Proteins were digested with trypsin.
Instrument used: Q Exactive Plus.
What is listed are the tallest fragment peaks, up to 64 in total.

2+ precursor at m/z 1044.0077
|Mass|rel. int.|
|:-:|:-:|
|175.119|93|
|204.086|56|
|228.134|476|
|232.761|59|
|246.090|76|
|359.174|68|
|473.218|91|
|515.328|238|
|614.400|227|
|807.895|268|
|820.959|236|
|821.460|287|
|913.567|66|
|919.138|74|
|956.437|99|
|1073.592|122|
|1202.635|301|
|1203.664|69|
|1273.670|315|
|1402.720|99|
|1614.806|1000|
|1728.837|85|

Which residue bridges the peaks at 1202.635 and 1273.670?
The match is alanine (A): gap 71.035, residue mass 71.037.

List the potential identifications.
#1 LNMNPDEAEC[Carbamidomethyl]WIVNLIR (0.99)

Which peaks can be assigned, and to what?
175.119 y(1) | 228.134 b(2) | 246.090 internal NM | 359.174 b(3) | 473.218 b(4) | 515.328 y(4) | 614.400 y(5) | 807.895 y(13)^2 | 913.567 y(7) | 1073.592 y(8) | 1202.635 y(9) | 1273.670 y(10) | 1402.720 y(11) | 1614.806 y(13) | 1728.837 y(14)

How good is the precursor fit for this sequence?
The mass error is +1.6 ppm, as the calculated m/z is 1044.0061.

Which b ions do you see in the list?
b2, b3 and b4.

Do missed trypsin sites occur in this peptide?
It has none.